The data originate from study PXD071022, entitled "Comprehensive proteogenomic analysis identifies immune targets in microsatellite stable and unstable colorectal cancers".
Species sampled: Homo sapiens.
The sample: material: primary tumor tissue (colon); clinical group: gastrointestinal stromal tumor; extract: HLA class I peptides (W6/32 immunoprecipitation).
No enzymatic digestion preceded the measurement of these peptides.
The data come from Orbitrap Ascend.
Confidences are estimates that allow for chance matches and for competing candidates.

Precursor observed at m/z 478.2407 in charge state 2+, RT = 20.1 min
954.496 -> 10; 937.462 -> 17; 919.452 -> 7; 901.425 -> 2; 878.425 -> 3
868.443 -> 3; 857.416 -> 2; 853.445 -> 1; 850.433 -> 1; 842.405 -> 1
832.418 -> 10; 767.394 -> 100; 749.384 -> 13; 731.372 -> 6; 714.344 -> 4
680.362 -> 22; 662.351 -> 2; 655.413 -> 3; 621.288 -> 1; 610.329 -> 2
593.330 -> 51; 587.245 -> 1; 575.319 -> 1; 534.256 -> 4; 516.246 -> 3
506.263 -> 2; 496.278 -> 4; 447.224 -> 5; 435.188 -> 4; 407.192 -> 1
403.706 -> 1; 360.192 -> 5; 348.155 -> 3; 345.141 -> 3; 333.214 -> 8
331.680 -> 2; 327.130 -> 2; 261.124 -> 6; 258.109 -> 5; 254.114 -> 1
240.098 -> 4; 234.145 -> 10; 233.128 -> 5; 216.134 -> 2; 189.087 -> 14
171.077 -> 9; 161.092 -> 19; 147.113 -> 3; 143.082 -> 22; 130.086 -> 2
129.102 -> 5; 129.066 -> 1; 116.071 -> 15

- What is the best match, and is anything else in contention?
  {"STSSPYVSK": "99%"}

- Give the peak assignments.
  y1-H2O	129.102
y1-NH3	130.086
y1	147.113
a2	161.092
b2-H2O	171.077
b2	189.087
y2-H2O	216.134
internal PY-CO	233.128
y2	234.145
b3-H2O	258.109
internal PY	261.124
y6-H2O^2	331.680
y3	333.214
b4-H2O	345.141
internal SPY	348.155
internal PYV	360.192
internal SSPY	435.188
internal SPYV	447.224
y4	496.278
y5-H2O	575.319
y5	593.330
y6-H2O	662.351
y6	680.362
y7-H2O	749.384
y7	767.394
y8-H2O	850.433
y8	868.443